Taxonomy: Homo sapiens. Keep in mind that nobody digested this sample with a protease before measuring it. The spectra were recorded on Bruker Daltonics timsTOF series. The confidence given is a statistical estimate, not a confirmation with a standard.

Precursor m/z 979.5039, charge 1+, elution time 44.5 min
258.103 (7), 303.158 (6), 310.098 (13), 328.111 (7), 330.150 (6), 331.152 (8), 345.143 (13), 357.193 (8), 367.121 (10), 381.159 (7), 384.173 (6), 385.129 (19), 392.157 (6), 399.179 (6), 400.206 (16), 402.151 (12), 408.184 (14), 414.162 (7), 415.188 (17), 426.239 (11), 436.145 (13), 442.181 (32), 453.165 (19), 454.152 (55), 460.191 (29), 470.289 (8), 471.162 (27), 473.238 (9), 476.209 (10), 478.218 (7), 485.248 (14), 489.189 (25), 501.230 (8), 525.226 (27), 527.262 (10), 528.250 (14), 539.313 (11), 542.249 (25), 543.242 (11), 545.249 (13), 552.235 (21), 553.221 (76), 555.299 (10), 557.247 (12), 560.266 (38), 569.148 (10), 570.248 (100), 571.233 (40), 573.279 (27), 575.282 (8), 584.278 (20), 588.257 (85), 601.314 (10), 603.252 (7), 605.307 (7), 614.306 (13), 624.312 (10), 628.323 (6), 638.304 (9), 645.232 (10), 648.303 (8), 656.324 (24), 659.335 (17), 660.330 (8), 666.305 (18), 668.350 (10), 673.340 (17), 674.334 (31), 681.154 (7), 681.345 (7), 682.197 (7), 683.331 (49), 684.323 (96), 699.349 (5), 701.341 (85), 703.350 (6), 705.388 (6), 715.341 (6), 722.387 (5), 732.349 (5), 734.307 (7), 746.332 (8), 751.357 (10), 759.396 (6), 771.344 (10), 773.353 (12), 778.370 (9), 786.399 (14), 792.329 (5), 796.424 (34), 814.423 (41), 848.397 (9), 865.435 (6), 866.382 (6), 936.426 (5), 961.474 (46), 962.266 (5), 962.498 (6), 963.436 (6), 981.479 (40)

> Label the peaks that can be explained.
722.387 y7, 258.103 b2, 345.143 b3, 402.151 b4, 489.189 b5, 588.257 b6, 701.341 b7, 814.423 b8, 385.129 b4-17, 471.162 b5-18, 570.248 b6-18, 571.233 b6-17, 683.331 b7-18, 684.323 b7-17, 796.424 b8-18, 560.266 a6, 673.340 a7, 961.474 parent-18, 962.498 parent-17

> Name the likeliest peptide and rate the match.
QESGSVIIF - 0.99

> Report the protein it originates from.
Probable ATP-dependent RNA helicase DDX46 (DDX46, Q7L014), residues 617 to 625.